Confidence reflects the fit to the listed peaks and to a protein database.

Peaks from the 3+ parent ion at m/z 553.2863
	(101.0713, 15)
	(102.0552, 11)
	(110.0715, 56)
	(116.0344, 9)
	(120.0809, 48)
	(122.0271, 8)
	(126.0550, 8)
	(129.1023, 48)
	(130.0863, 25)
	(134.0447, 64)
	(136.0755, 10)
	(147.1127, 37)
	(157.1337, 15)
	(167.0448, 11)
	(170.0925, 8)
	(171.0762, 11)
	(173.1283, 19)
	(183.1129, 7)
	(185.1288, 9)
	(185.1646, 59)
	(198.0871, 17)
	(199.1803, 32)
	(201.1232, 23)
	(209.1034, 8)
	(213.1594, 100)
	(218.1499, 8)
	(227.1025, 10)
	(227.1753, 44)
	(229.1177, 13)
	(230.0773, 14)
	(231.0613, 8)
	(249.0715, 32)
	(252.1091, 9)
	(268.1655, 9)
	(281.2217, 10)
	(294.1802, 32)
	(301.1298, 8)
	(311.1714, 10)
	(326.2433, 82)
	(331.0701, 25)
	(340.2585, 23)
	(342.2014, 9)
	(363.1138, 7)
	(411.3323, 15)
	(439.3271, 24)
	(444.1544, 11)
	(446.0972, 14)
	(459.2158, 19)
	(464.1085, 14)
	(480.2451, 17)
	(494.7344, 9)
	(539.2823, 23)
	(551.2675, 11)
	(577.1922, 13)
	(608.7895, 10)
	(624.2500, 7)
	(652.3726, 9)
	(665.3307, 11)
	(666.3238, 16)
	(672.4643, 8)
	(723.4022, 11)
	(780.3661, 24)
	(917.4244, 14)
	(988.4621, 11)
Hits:
1) QSILDLAHNWGEFK | 0.90
Mods: none; Chemical formula: C76H112N20O22; Monoisotopic mass: 1656.8260 Da; Backbone bonds with an ion: 9 of 13; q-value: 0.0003; Precursor neutral mass: 1656.837 Da; Order not fixed by the main ion series: Q1-I3, D5-L6, G11-E12
Fragment ions:
- a1, 101.0713
- E immonium, 102.0552
- H immonium, 110.0715
- F immonium, 120.0809
- y1-H2O, 129.1023
- y1-NH3, 130.0863
- y1, 147.1127
- b2-H2O, 198.0871
- y2, 294.1802
- b3-H2O, 311.1714
- internal-ILD, 342.2014
- y7^2, 459.2158
- y4, 480.2451
- y8^2, 494.7344
- b5-H2O, 539.2823
- y10^2, 608.7895
- y11^2, 665.3307
- y5, 666.3238
- b7-H2O, 723.4022
- y6, 780.3661
- y7, 917.4244
- y8, 988.4621

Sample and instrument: Organism of origin: Sus scrofa domesticus. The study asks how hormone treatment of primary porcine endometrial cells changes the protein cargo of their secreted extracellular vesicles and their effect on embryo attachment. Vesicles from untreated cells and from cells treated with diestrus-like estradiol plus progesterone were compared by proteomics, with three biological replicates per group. Experimental condition: strain: primary endometrial cells; material: extracellular vesicles from cell culture medium; medium: DMEM without fetal bovine serum. The digestion used trypsin. For these measurements the instrument was Q Exactive.